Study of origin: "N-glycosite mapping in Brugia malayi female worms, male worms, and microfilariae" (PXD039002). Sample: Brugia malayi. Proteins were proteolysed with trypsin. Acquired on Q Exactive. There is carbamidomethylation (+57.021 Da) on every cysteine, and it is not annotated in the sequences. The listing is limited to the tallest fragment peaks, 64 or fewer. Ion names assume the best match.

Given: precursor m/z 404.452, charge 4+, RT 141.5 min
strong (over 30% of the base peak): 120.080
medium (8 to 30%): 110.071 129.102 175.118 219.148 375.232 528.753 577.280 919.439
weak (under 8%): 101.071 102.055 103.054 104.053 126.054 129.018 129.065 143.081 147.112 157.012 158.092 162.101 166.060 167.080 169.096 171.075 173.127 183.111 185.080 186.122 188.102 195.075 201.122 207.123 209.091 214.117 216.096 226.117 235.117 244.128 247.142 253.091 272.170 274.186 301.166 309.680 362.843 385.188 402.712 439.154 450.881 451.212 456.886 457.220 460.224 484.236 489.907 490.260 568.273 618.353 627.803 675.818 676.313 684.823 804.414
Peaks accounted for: y1 at 175.12; y2 at 274.19; y3 at 375.23; y4 at 490.26; y5 at 618.35; y5^2 at 309.68; y7 at 804.41; y7^2 at 402.71; y8 at 919.44; y8^2 at 460.22; y9^2 at 528.75; y10^2 at 577.28; y10^3 at 385.19; y11^2 at 627.80; y12^2 at 684.82; y12^3 at 456.89; y13^3 at 489.91; b2 at 247.14; y1-NH3 at 158.09; y5-NH3^2 at 301.17; y10-H2O^2 at 568.27; y12-H2O^2 at 675.82; y12-NH3^2 at 676.31; a2 at 219.15; internal TV-CO at 173.13; internal TV-H2O at 183.11; internal VN-CO at 186.12; internal NT-CO at 188.10; internal TV at 201.12; internal PH-CO at 207.12; internal VN at 214.12; internal NT at 216.10; internal PH at 235.12; internal DK at 244.13; internal HD at 253.09; internal HDAD at 439.15; H immonium at 110.07; F immonium at 120.08
Rank 1: FVNTPHDADKDTVR
Estimated confidence: 99%
Also possible: -
Modifications: none
Theoretical neutral mass: 1613.7798 Da
Share of listed intensity explained: 76%
Bonds covered: 12 of 13
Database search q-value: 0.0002
Taxon: Brugia malayi
Observed mass: 1613.779 Da
Order taken from the database: A8-D9